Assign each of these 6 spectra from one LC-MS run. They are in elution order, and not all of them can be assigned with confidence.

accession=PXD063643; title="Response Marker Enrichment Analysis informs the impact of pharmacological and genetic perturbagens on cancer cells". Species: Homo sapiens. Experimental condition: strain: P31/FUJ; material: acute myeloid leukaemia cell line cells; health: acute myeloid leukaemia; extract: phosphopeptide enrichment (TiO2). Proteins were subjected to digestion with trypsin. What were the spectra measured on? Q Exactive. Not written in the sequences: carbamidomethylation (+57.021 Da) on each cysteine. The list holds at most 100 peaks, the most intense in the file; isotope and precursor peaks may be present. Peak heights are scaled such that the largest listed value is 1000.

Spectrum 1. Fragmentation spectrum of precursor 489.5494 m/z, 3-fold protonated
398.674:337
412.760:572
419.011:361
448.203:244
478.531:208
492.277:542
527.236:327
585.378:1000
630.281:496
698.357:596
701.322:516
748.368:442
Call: NPSDSAVHS[+79.9663]PFTK
Posterior probability: 90%
Modified residues: phosphorylation on S9; Intensity explained: 36%; Backbone bonds with an ion: 4 of 12
Ions assigned:
ion	m/z
y6^2	398.674
y7^2	448.203
y4	492.277
y9^2	527.236
y6-H3PO4	698.357

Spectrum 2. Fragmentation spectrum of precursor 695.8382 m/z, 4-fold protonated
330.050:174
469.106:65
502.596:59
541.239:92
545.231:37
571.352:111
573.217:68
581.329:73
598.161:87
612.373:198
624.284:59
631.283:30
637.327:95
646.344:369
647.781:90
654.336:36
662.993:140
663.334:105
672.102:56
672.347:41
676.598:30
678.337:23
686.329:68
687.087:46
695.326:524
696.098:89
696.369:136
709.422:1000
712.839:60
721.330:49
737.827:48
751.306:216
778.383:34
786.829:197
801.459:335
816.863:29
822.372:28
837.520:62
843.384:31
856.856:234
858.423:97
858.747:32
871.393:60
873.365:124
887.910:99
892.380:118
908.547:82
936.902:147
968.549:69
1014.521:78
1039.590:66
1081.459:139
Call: AHGCFPEGRS[+79.9663]PPGAAASAAAKPPPLSAK
Posterior probability: 90%
Modified residues: phosphorylation on S10; Intensity explained: 49%; Backbone bonds with an ion: 8 of 27; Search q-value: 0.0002
Ions assigned:
ion	m/z
b10-H3PO4^2	541.239
a5	545.231
b5	573.217
y6	612.373
y7	709.422
b15-H3PO4^2	737.827
b14^2	751.306
b15^2	786.829
y18^2	801.459
b17-H3PO4^2	816.863
y8	837.520
b17-H2O^2	856.856
b19-H3PO4^2	887.910
b18-H2O^2	892.380
y9	908.547
b19^2	936.902
b10-H3PO4	1081.459

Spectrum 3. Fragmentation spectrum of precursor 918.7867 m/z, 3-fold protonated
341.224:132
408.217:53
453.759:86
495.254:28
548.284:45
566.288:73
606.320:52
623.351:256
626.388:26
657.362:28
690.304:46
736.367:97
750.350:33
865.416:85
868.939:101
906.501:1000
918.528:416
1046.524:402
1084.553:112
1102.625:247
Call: YDIPATAATATS[+79.9663]PTPNPVPSVPANPPK
Posterior probability: 25%
Other candidates: YDIPATAATATSPT[+79.9663]PNPVPSVPANPPK [20%]
These differ only in where the modification sits.
Ions assigned (first sequence):
ion	m/z
y3	341.224
y9^2	453.759
y6-NH3	606.320
y6	623.351
y13^2	657.362
y9	906.501
y23-H3PO4^2	1084.553
y11	1102.625

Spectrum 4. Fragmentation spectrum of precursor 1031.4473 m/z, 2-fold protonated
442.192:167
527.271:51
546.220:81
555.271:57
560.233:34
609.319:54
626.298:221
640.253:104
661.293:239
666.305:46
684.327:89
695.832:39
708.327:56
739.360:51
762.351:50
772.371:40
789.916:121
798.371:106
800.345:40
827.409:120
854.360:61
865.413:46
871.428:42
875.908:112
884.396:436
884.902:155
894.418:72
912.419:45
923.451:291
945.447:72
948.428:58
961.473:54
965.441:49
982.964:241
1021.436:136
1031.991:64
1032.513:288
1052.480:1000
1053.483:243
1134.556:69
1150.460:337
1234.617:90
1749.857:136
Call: DLPTGADELPAPGS[+79.9663]PEMER
Posterior probability: 90%
Modified residues: phosphorylation on S14; Intensity explained: 47%; Backbone bonds with an ion: 4 of 18; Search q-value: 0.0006
Ions assigned:
ion	m/z
internal-PTGAD	442.192
y4-H2O	546.220
b6	555.271
y5	661.293
y8-H3PO4	884.396
b9-H2O	894.418
b9	912.419
y10-H3PO4	1052.480
y10-H3PO4+i	1053.483
y10	1150.460
b13	1234.617

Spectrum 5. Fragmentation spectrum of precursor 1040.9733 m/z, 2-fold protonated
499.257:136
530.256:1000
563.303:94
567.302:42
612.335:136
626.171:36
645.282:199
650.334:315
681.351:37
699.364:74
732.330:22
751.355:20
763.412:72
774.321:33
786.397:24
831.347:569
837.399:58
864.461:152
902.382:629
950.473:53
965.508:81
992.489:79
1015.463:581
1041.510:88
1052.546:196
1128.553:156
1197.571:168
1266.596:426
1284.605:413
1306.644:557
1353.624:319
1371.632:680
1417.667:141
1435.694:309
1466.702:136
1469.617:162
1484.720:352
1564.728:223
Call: AAVQELSSS[+79.9663]ILAGEDPEER
Posterior probability: 98%
Modified residues: phosphorylation on S9; Intensity explained: 61%; Backbone bonds with an ion: 11 of 18; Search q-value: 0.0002
Ions assigned:
ion	m/z
b5	499.257
y4	530.256
b6	612.335
y5	645.282
b7-H2O	681.351
b7	699.364
y6	774.321
b8	786.397
y7	831.347
y8	902.382
y9	1015.463
y10	1128.553
y11-H3PO4	1197.571
y12-H3PO4	1284.605
y13-H3PO4	1371.632
y13	1469.617
y14-H3PO4	1484.720

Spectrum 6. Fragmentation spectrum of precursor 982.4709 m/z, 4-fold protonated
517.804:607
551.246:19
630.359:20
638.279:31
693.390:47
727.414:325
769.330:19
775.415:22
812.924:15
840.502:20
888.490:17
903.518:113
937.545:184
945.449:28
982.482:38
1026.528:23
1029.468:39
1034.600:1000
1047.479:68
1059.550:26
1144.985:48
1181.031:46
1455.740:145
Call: FTSSQTQS[+79.9663]PTPPKPPS[+79.9663]PSFELGLSSFPPLPGAAGNLK
Posterior probability: 30%
Other candidates: FTSSQTQSPT[+79.9663]PPKPPS[+79.9663]PSFELGLSSFPPLPGAAGNLK [10%]; FTSSQTQS[+79.9663]PTPPKPPSPS[+79.9663]FELGLSSFPPLPGAAGNLK [10%]
These differ only in where the modification sits.
Ions assigned (first sequence):
ion	m/z
y11^2	517.804
b5	551.246
y7	630.359
y8	727.414
y9	840.502
y10	937.545
y11	1034.600
b10-H3PO4	1047.479
b20^2	1144.985
b22-H3PO4^2	1181.031